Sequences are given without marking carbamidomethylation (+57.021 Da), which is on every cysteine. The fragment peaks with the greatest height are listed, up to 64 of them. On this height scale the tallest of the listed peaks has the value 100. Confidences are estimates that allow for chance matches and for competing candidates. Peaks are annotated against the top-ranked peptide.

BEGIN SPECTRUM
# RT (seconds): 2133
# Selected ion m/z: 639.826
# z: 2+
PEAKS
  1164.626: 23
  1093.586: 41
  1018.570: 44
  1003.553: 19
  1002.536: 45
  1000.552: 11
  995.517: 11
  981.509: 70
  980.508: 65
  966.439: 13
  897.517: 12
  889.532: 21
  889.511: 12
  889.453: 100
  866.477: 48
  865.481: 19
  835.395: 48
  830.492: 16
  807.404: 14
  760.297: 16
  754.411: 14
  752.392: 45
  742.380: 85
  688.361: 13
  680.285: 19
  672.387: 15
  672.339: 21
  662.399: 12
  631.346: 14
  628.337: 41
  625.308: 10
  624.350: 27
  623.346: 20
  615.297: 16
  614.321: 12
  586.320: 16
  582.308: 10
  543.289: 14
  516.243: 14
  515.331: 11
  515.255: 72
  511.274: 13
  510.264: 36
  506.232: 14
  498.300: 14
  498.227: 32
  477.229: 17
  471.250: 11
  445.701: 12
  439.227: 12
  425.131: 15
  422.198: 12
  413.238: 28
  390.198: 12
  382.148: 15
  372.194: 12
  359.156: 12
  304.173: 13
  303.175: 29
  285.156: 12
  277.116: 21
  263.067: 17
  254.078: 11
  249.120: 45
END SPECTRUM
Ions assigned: 303.175 = y2 +QR; 515.255 = y4 +PD; 628.337 = y5 +L; 742.380 = y6 +N; 889.453 = y7 +F; 1002.536 = y8 +L; 277.116 = b2 +EF; 390.198 = b3 +L; 498.227 = y4-NH3; 372.194 = b3-H2O; 249.120 = a2
Top candidate: EFLFNLPDQR (99%)
Mods: none | Formula: C59H87N15O17 | Theoretical neutral mass: 1277.6404 Da | Backbone bonds with an ion: 6 of 9 | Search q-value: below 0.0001 | From protein: ATPase family, AAA domain containing 2B (Atad2b, E9Q166) | Protein positions: 566-575 | Organism: Mus musculus | Precursor neutral mass: 1277.637 Da
Looks chimeric with: LALDIEIATYR, charge 2, m/z 639.36; its peaks: 413.238 = b4; 439.227 = y3; 510.264 = y4; 623.346 = y5; 752.392 = y6; 1093.586 = y9; 1164.626 = y10

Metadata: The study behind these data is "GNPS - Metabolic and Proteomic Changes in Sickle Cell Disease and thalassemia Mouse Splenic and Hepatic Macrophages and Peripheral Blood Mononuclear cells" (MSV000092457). Sample from Mus musculus. Proteins were subjected to digestion with trypsin. Acquired on timsTOF Pro 2.